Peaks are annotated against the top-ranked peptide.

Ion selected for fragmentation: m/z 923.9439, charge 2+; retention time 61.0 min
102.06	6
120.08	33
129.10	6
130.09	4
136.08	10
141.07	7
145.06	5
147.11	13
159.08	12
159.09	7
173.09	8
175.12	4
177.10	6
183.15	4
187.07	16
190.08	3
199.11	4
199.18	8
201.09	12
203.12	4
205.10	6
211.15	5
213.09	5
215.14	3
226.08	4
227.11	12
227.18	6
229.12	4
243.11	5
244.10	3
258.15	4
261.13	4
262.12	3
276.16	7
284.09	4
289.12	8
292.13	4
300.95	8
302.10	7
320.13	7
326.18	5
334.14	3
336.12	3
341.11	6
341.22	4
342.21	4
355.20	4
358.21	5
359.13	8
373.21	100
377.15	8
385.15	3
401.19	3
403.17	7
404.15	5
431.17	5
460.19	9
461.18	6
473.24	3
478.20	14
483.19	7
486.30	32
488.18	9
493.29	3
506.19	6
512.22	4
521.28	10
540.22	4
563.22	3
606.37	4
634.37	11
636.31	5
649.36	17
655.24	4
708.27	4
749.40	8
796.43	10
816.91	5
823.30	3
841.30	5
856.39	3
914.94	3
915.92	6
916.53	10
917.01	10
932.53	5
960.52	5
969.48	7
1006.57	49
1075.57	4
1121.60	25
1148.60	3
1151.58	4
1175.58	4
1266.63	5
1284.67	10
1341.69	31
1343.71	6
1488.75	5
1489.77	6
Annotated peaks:
- y3, 373.21
- y8, 1006.57
- imm F, 120.08
- y4, 486.30
- y11, 1341.69
- y9, 1121.60
- y5, 649.36
- b2, 187.07
- a5, 478.20
- y1, 147.11
- internal PE, 227.11
- a2, 159.08
- internal PLFYL, 634.37
- imm Y, 136.08
- y6, 796.43
- internal PLFY, 521.28
- y10, 1284.67
- b5-18, 488.18
- b4, 359.13
- internal N[+0.9840]GFG, 377.15
- internal FGYD, 483.19
- y2, 276.16
- b3, 302.10
- internal N[+0.9840]GF, 320.13
- b5, 506.19
- internal GF-28, 177.10
- internal GF, 205.10
- b4-18, 341.11
- imm E, 102.06
- y1-18, 129.10
- internal PL, 211.15
- b8, 841.30
- internal DP, 213.09
- internal DPL, 326.18
- b7-18, 708.27
- y3-18, 355.20
- y1-17, 130.09
- y2-18, 258.15
- b3-18, 284.09
- internal PE-28, 199.11
- internal PL-28, 183.15
- b8-18, 823.30
- internal GYD, 336.12
- internal GFG, 262.12
- precursor-18^2, 914.94
- internal DPLF, 473.24
- b6, 563.22
Ranking:
1. GEN[+0.9840]GFGYDPLFYLPEK | very strong, 99%
Modified residues: deamidation on N3
Calculated monoisotopic mass: 1845.8461 Da
Precursor mass error: +14.7 ppm
Explained intensity: 67%
Bonds covered: 13 of 15
Protein match: Multifunctional fusion protein (rph, A0AAW9JSX9)
Location: 400-415
Taxon: Carnobacterium maltaromaticum
Precursor neutral mass: 1845.873 Da

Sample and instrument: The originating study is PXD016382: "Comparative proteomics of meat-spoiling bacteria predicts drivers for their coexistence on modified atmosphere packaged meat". Recorded for this sample: material: bacterial cells; medium: meat simulation medium; time: exponential growth phase. The digestion used trypsin. Peptides were fragmented with HCD and the spectra were recorded on Q Exactive HF-X.